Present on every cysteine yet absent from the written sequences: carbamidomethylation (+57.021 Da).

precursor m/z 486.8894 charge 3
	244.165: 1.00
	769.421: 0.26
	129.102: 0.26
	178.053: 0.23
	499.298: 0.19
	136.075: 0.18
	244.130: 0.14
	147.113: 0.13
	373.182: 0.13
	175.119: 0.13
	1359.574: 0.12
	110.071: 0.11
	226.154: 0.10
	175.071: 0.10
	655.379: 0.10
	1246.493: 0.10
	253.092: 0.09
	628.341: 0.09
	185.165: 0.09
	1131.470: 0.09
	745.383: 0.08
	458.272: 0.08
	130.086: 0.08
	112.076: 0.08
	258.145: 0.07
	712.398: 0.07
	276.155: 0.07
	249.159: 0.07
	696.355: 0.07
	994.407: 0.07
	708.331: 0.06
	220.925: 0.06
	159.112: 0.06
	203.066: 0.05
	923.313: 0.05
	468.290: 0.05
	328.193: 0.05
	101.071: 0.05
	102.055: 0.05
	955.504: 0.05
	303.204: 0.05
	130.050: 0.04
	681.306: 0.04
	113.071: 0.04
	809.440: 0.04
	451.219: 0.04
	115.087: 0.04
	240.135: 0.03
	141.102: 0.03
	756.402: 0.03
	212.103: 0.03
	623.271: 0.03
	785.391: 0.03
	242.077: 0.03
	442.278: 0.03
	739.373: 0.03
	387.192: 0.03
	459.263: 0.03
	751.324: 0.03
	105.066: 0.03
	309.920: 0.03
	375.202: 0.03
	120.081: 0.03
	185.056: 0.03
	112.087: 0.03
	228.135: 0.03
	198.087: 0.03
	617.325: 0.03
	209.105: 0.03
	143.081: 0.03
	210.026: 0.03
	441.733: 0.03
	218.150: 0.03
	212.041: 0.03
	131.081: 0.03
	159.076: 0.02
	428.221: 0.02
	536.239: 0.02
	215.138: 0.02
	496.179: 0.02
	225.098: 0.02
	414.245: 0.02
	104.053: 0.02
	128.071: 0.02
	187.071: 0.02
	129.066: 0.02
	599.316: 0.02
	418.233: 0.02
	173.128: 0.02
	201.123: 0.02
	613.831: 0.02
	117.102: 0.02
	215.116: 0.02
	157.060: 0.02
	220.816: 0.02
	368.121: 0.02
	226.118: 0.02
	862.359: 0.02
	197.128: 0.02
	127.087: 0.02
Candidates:
1. VIDHDQAGSMEEK, secure
Theoretical neutral mass: 1457.6457 Da | Backbone bonds with an ion: 9 of 12 | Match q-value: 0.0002 | Precursor neutral mass: 1457.646 Da | Order taken from the database: D5-Q6, A7-G8, M10-E11
Assigned peaks: 147.113 is y1 | 276.155 is y2 | 536.239 is y4 | 623.271 is y5 | 751.324 is y7 | 994.407 is y9 | 1131.470 is y10 | 1246.493 is y11 | 1359.574 is y12 | 328.193 is b3 | 708.331 is b6 | 129.102 is y1-H2O | 130.086 is y1-NH3 | 258.145 is y2-H2O | 387.192 is y3-H2O | 862.359 is y8-NH3 | 185.165 is a2 | 101.071 is imm. Q | 102.055 is imm. E | 104.053 is imm. M | 110.071 is imm. H

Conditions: Protease used: trypsin. Where isotope peaks gave a fragment's charge, it was converted to its singly charged m/z.